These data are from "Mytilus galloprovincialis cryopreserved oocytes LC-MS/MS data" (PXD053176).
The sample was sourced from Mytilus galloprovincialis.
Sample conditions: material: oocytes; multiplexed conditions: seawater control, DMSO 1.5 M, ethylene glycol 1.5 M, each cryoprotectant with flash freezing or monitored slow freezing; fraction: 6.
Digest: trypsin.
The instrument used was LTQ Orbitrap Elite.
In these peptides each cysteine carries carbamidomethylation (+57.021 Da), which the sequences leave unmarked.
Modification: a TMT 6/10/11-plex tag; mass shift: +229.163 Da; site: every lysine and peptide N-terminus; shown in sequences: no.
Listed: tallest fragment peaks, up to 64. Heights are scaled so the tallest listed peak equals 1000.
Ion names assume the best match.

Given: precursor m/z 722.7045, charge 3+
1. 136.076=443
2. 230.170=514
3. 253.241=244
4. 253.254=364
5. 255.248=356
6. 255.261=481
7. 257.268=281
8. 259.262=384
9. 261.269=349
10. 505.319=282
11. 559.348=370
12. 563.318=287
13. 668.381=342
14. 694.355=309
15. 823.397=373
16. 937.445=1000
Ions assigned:
505.32 y(2)
668.38 y(3)
563.32 b(2)
694.36 b(3)
823.40 b(4)
937.45 b(5)
136.08 immonium Y
230.17 tag ion
Top candidate: WFMENVAYEVYEK
How sure: 99%
Alternative assignments: n/a
PTMs: only the fixed ones; Theoretical neutral mass: 2165.0909 Da; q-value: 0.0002; Measured neutral mass: 2165.092 Da; Order not shown by the fragments: W1-F2, V6-V10, E12-K13